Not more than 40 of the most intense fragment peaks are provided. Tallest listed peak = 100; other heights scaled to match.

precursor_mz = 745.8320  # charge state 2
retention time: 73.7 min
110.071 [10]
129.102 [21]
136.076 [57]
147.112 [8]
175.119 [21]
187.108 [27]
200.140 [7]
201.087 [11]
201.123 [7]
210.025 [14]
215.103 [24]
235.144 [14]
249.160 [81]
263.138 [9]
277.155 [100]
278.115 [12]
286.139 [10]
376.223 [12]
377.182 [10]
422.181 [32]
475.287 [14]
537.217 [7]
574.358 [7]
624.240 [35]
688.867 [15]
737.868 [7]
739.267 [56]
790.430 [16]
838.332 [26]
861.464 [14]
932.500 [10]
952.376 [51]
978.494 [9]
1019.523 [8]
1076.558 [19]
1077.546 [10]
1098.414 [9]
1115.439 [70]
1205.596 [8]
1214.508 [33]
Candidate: LYVYNVDSDSC[+57.0215]R
Confidence in the match: 99%
Next best: n/a
Mods: carbamidomethylation on C11 | Molecular formula: C63H95N17O23S | Mass error: -0.9 ppm | Matched intensity: 74% | Bonds covered: 8 of 11 | Neutral mass: 1489.649 Da | Order not fixed by the main ion series: L1-Y2, S8-D9, S10-C11
Matched peaks: 277.16 -> b_2, 249.16 -> a_2, 1115.44 -> y_9, 136.08 -> imm(Y), 739.27 -> y_6, 952.38 -> y_8, 624.24 -> y_5, 1214.51 -> y_10, 422.18 -> y_3, 187.11 -> VD-28 internal, 838.33 -> y_7, 215.10 -> VD internal, 175.12 -> y_1, 235.14 -> YV-28 internal, 376.22 -> b_3, 278.12 -> YN internal, 377.18 -> VYN internal, 263.14 -> YV internal, 1098.41 -> y_9-17

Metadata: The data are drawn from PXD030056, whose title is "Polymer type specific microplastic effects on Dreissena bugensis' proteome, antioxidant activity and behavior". Sample origin: Dreissena rostriformis bugensis. The sample: material: digestive gland. Proteins were digested with trypsin. MS/MS acquired on Q Exactive HF-X.